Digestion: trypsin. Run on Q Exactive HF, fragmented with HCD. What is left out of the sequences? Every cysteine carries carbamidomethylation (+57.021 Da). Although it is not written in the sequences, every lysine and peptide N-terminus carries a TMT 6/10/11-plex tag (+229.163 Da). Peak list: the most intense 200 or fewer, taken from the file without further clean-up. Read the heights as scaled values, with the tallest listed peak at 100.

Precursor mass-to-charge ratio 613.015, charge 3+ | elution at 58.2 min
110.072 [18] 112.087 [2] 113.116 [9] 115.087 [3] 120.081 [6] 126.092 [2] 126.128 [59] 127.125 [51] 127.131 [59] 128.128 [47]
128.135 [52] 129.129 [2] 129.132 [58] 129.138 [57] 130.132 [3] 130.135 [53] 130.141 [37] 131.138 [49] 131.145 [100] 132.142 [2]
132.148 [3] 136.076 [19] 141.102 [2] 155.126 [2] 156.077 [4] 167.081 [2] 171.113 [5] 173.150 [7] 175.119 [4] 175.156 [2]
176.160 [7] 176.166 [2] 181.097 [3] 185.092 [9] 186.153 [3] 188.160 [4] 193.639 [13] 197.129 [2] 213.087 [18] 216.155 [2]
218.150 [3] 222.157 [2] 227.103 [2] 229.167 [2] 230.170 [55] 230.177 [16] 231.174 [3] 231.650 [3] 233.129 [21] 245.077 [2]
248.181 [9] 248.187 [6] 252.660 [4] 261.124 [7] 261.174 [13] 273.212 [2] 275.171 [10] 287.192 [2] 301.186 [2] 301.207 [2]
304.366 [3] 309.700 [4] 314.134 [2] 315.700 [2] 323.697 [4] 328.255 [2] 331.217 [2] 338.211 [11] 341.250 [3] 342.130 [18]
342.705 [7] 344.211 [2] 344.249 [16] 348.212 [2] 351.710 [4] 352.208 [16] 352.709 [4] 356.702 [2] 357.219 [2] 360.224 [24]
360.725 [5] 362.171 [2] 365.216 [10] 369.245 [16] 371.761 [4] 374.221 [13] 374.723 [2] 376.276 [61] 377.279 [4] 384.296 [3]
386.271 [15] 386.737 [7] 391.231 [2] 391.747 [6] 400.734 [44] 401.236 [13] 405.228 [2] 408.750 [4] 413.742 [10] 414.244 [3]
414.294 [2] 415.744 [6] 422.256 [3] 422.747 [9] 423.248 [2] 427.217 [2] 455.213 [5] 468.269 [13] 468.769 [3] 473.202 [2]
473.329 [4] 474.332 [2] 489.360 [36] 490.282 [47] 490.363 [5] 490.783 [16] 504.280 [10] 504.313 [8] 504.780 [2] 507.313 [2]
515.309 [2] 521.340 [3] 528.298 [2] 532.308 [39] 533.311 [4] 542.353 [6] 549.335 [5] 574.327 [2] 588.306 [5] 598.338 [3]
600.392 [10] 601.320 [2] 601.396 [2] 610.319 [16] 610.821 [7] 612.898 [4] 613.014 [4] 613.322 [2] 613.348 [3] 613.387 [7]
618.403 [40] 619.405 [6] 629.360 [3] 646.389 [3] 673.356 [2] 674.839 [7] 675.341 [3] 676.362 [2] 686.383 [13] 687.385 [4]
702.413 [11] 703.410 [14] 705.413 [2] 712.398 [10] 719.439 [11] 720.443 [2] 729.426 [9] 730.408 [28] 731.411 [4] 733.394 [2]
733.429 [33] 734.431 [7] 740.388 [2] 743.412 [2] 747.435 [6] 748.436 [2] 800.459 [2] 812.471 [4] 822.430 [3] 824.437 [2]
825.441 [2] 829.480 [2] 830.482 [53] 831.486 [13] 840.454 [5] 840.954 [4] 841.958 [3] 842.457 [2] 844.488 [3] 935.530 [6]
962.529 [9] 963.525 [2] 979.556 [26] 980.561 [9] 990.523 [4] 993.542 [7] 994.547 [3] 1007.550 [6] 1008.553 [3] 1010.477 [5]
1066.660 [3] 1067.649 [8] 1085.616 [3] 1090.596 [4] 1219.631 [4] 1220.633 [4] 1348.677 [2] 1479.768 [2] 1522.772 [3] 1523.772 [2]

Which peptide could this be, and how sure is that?
  RYPTPYPDELK, probability 99%

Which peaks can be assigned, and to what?
112.087  imm(R-NH3)
126.128  reporter ion
127.125  reporter ion
127.131  reporter ion
128.128  reporter ion
128.135  reporter ion
129.129  reporter ion
129.132  reporter ion
129.138  reporter ion
130.132  reporter ion
130.135  reporter ion
130.141  reporter ion
131.138  reporter ion
131.145  reporter ion
132.142  reporter ion M+1
132.148  reporter ion M+1
136.076  imm(Y)
185.092  internal-PD-CO
193.639  b1^2
213.087  internal-PD
230.170  whole tag
231.174  whole tag M+1
233.129  internal-YP-CO
245.077  internal-DE
261.124  internal-YP
275.171  b2^2
323.697  b3^2
342.130  internal-PDE
362.171  internal-YPT
365.216  b4-H2O^2
374.221  b4^2
374.723  b4^2 M+1
376.276  y1
377.279  y1 M+1
386.271  b1
413.742  b5-H2O^2
414.244  b5-H2O^2 M+1
415.744  y5^2
422.747  b5^2
423.248  b5^2 M+1
455.213  internal-PDEL
473.202  internal-PYPD
489.360  y2
490.363  y2 M+1
504.280  b6^2
504.780  b6^2 M+1
521.340  a2
532.308  b2-NH3
533.311  b2-NH3 M+1
549.335  b2
600.392  y3-H2O
601.396  y3-H2O M+1
610.319  b8^2
610.821  b8^2 M+1
613.014  precursor^3
613.348  precursor^3 M+1
618.403  y3
619.405  y3 M+1
629.360  b3-NH3
646.389  b3
674.839  b9^2
675.341  b9^2 M+1
719.439  a4
720.443  a4 M+1
729.426  b4-H2O
730.408  b4-NH3
731.411  b4-NH3 M+1
733.429  y4
734.431  y4 M+1
747.435  b4
748.436  b4 M+1
812.471  y5-H2O
830.482  y5
831.486  y5 M+1
844.488  b5
979.556  a6
980.561  a6 M+1
990.523  b6-NH3
993.542  y6
994.547  y6 M+1
1007.550  b6
1008.553  b6 M+1
1090.596  y7
1219.631  b8
1220.633  b8 M+1
1348.677  b9

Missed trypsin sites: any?
1 skipped, after R1.

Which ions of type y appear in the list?
y1, y2, y3, y4, y5, y6 and y7.

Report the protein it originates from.
Erbin (ERBIN, Q96RT1), residues 482 to 492.